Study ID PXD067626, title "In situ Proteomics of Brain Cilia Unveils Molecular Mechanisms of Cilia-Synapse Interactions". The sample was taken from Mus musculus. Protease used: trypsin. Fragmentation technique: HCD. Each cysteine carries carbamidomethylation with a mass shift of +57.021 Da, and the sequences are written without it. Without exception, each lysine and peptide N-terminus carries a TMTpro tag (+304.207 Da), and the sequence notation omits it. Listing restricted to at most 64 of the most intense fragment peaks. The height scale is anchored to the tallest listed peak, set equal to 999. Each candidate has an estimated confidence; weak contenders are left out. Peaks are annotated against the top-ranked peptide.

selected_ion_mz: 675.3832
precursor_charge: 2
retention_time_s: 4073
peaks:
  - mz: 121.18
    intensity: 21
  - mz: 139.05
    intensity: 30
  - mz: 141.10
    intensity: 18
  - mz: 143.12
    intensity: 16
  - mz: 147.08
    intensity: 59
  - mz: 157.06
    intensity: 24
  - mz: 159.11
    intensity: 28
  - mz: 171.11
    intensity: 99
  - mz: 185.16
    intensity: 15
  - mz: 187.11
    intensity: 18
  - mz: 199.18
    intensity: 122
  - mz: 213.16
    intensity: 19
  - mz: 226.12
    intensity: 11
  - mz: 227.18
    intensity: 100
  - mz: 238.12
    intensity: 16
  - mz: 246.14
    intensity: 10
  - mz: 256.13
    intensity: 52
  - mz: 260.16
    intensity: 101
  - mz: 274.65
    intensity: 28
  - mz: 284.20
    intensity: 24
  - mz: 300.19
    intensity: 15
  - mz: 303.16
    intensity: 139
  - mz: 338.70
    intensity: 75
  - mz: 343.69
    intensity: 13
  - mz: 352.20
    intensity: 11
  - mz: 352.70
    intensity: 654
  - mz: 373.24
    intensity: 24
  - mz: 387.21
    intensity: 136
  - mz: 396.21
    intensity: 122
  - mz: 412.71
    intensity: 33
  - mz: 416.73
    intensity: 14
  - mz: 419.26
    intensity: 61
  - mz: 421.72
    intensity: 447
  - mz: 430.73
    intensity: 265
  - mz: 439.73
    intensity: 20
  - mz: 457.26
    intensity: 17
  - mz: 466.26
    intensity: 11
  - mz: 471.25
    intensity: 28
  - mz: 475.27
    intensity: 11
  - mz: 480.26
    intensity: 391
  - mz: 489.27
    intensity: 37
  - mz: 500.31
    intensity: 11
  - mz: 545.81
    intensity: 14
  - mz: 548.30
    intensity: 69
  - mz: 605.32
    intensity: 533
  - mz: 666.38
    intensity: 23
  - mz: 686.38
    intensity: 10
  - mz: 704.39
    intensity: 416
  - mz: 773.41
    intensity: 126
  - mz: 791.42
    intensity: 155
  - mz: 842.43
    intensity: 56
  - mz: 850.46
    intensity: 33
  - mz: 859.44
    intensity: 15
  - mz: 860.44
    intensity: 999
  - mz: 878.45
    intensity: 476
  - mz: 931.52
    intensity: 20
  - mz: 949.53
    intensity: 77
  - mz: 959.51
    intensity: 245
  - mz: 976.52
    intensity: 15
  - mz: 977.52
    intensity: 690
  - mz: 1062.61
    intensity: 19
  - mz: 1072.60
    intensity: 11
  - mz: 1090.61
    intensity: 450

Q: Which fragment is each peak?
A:
mz,ion
147.08,y2 +GA
260.16,y3 +L
373.24,y4 +L
931.52,y10
419.26,b1 +N
548.30,b2 +E
605.32,b3 +G
704.39,b4 +V
791.42,b5 +S
878.45,b6 +S
977.52,b7 +V
1090.61,b8 +L
686.38,b4-H2O
773.41,b5-H2O
860.44,b6-H2O
959.51,b7-H2O
1072.60,b8-H2O
850.46,a6
949.53,a7
1062.61,a8
666.38,p-H2O 2+
143.12,internal-LG-CO
159.11,internal-VS-CO
171.11,internal-LG
185.16,internal-VL-CO
187.11,internal-VS
199.18,internal-LL-CO
213.16,internal-VL
227.18,internal-LL
284.20,internal-LLG
300.19,internal-SVL

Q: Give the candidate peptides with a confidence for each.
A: NEGVSSVLLGA [99%]

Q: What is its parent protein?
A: Voltage-gated potassium channel subunit beta-2 (Kcnab2, P62482), residues 314 to 324.

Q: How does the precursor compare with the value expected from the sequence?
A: A theoretical m/z of 675.3834 puts the error at -0.3 ppm.

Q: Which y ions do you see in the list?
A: y2, y3, y4 and y10.